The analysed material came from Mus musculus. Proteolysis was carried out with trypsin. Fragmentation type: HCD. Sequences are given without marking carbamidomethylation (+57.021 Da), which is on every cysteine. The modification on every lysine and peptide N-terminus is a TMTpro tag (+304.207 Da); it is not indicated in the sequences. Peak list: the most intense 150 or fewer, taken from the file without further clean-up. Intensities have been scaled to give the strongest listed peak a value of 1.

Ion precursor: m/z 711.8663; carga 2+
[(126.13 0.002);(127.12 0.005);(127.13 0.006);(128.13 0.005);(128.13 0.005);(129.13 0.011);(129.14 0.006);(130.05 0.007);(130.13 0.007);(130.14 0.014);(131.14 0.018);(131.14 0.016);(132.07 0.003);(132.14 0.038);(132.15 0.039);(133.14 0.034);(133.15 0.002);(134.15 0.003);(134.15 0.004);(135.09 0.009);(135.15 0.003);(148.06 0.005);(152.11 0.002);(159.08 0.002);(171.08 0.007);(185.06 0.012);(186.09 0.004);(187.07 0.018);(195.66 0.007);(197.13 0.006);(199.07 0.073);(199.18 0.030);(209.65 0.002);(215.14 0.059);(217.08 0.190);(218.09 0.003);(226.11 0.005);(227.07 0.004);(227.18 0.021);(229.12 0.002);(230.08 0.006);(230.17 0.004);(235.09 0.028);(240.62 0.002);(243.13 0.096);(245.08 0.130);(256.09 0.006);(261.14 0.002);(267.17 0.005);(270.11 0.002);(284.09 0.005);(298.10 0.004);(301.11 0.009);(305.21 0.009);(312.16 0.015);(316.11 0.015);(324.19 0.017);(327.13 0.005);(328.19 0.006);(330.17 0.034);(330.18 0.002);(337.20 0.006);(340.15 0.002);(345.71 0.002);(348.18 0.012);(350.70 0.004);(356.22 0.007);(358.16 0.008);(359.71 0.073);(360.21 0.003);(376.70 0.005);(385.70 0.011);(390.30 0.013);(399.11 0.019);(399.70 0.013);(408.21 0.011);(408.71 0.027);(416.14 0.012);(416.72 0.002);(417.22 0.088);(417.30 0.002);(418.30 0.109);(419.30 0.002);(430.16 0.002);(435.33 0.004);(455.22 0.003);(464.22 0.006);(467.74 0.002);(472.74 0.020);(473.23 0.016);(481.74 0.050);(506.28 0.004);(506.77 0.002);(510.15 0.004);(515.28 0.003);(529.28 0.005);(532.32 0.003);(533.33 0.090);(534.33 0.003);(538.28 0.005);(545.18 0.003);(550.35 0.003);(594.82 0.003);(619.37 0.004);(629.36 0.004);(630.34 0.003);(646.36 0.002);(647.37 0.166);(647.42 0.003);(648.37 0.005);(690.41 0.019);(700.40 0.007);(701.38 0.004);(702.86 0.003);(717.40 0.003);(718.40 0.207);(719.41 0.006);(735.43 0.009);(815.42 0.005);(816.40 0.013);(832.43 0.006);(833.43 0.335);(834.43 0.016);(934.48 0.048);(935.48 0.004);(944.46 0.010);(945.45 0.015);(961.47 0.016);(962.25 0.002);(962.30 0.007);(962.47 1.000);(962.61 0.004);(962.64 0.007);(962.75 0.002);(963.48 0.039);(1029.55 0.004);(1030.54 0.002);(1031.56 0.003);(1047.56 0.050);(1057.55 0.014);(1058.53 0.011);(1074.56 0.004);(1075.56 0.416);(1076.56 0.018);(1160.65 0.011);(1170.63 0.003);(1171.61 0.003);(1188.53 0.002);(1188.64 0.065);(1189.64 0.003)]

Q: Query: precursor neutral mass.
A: The expression (m/z − 1.00728) × 2 evaluates to 1421.718 Da.

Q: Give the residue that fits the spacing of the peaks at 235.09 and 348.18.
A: With a residue mass of 113.08, leucine or isoleucine (L/I) matches the gap of 113.09.

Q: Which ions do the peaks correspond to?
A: 235.09 -> y2 +ES, 348.18 -> y3 +L, 418.30 -> b1 +I, 533.33 -> b2 +D, 647.37 -> b3 +N, 718.40 -> b4 +A, 833.43 -> b5 +D, 962.47 -> b6 +E, 1075.56 -> b7 +L, 1188.64 -> b8 +L, 217.08 -> y2-H2O, 330.17 -> y3-H2O, 629.36 -> b3-H2O, 630.34 -> b3-NH3, 700.40 -> b4-H2O, 701.38 -> b4-NH3, 815.42 -> b5-H2O, 816.40 -> b5-NH3, 944.46 -> b6-H2O, 945.45 -> b6-NH3, 1057.55 -> b7-H2O, 1058.53 -> b7-NH3, 1170.63 -> b8-H2O, 1171.61 -> b8-NH3, 390.30 -> a1, 619.37 -> a3, 690.41 -> a4, 934.48 -> a6, 1047.56 -> a7, 1160.65 -> a8, 702.86 -> parent-H2O++, 159.08 -> AD-CO internal, 186.09 -> NA internal, 187.07 -> AD internal, 199.18 -> LL-CO internal, 215.14 -> EL-CO internal, 227.07 -> DE-H2O internal, 227.18 -> LL internal, 230.08 -> DN internal, 243.13 -> EL internal, 245.08 -> DE internal, 298.10 -> ADE-H2O internal, 301.11 -> DNA internal, 316.11 -> ADE internal, 340.15 -> DEL-H2O internal, 356.22 -> ELL internal, 358.16 -> DEL internal, 416.14 -> DNAD internal, 430.16 -> NADE internal, 305.21 -> intact tag, 126.13 -> tag reporter, 127.12 -> tag reporter, 127.13 -> tag reporter, 128.13 -> tag reporter, 128.13 -> tag reporter, 129.13 -> tag reporter, 129.14 -> tag reporter, 130.13 -> tag reporter, 130.14 -> tag reporter, 131.14 -> tag reporter, 131.14 -> tag reporter, 132.14 -> tag reporter, 132.15 -> tag reporter, 133.14 -> tag reporter, 133.15 -> tag reporter, 134.15 -> tag reporter, 134.15 -> tag reporter, 135.15 -> tag reporter, 218.09 -> y2-H2O iso1, 419.30 -> b1 iso1, 534.33 -> b2 iso1, 648.37 -> b3 iso1, 719.41 -> b4 iso1, 834.43 -> b5 iso1, 935.48 -> a6 iso1, 1076.56 -> b7 iso1, 1189.64 -> b8 iso1

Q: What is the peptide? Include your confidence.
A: IDNADELLES
Posterior probability: 99%